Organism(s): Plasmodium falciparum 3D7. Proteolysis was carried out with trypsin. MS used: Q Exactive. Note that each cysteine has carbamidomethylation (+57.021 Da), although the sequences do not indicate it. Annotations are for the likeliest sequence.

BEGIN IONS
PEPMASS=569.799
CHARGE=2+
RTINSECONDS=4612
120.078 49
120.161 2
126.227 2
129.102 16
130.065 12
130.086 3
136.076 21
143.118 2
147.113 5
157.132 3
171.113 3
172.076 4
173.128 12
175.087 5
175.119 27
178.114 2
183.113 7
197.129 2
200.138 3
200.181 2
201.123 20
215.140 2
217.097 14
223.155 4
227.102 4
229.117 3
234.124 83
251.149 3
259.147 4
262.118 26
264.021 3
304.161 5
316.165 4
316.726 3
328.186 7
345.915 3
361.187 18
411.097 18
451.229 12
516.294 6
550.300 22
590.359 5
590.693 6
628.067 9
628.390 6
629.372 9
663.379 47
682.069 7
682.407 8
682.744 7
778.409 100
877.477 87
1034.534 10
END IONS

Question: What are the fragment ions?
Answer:
m/z 175.119: y1 +R
m/z 304.161: y2 +E
m/z 451.229: y3 +F
m/z 550.300: y4 +V
m/z 663.379: y5 +I
m/z 778.409: y6 +D
m/z 877.477: y7 +V
m/z 262.118: b2 +NF
m/z 361.187: b3 +V
m/z 234.124: a2
m/z 201.123: internal DI-CO
m/z 229.117: internal DI
m/z 328.186: internal VDI
m/z 120.078: imm(F)

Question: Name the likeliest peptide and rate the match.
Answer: {"NFVDIVFER": 0.99}

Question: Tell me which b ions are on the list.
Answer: b2 and b3.

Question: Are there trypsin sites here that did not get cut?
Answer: None.

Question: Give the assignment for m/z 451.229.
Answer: It is y3 at m/z 451.229: the last 3 residues (FER), charge 1+.

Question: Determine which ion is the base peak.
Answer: m/z 778.409 = y6; the last 6 residues (DIVFER), charge 1+.